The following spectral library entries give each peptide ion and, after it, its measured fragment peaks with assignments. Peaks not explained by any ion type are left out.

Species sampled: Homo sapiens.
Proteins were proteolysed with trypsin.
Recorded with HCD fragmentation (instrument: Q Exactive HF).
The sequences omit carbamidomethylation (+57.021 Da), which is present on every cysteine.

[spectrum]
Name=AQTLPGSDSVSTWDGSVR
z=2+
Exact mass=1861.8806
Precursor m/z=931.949
|MZ|norm. int.|Ion|
|:-:|:-:|:-:|
|155.082|809|int(PG)|
|175.119|976|y1|
|183.077|1048|b2-NH3|
|200.103|5722|b2|
|212.103|262|int(QT-H2O)|
|230.114|250|int(QT)|
|242.114|338|int(PGS)|
|273.156|275|a3|
|283.140|9189|b3-H2O|
|284.124|1261|b3-NH3|
|301.151|6513|b3|
|357.141|1238|int(PGSD)|
|396.223|2064|b4-H2O|
|418.241|5239|y4|
|533.269|495|y5|
|719.347|975|y6|
|725.334|3332|y14²⁺|
|820.390|738|y7|
|907.428|2612|y8|
|1006.492|535|y9|
|1093.526|1915|y10|
|1208.545|485|y11|
|1295.580|338|y12|
|1352.601|1344|y13|
|1431.651|340|y14-H2O|
|1449.661|9999|y14|
ID confidence: very strong, 99%

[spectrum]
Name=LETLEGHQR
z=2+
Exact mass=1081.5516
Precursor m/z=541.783
|MZ|norm. int.|Ion|
|:-:|:-:|:-:|
|101.071|440|imm(Q)|
|102.056|1579|imm(E)|
|110.072|2683|imm(H)|
|157.109|357|y1-H2O|
|175.119|7231|y1|
|215.139|9999|a2|
|243.134|6625|b2|
|286.153|376|y2-NH3|
|303.178|1667|y2|
|326.171|2710|b3-H2O|
|344.182|2824|b3|
|370.197|1283|y6²⁺|
|420.720|1050|y7²⁺|
|440.238|1372|y3|
|476.235|561|y8-H2O²⁺|
|480.234|534|y4-NH3|
|497.258|8276|y4|
|608.291|1283|y5-H2O|
|626.301|8837|y5|
|739.385|3271|y6|
|823.409|495|y7-NH3|
|840.432|8861|y7|
|951.469|575|y8-H2O|
|969.474|1728|y8|
ID confidence: very strong, 99%

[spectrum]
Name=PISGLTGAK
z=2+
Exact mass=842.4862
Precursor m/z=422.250
|MZ|norm. int.|Ion|
|:-:|:-:|:-:|
|129.102|3376|y1-H2O|
|130.087|1251|y1-NH3|
|145.061|193|int(SG)|
|147.113|2092|y1|
|183.149|9999|a2|
|201.124|172|y2-NH3|
|211.144|1454|b2|
|215.139|244|int(LT)|
|218.150|588|y2|
|258.146|431|y3-NH3|
|275.171|1997|y3|
|298.177|442|b3|
|359.193|234|y4-NH3|
|376.219|2527|y4|
|489.303|184|y5|
|546.326|1021|y6|
|615.348|562|y7-H2O|
|633.357|7021|y7|
|746.442|2178|y8|
ID confidence: very strong, 99%

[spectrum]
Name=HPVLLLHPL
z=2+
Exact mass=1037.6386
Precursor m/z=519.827
|MZ|norm. int.|Ion|
|:-:|:-:|:-:|
|110.072|9999|imm(H)|
|229.155|7431|y2|
|235.119|2099|b2|
|310.212|641|int(PVL)|
|316.178|654|b3-H2O|
|364.233|527|int(LLH)|
|423.296|1192|int(PVLL)|
|542.349|328|b5-H2O|
|560.355|446|b5|
|645.447|518|a6|
|655.427|642|b6-H2O|
|673.441|2107|b6|
|705.466|1023|y6|
|792.487|617|b7-H2O|
ID confidence: very strong, 98%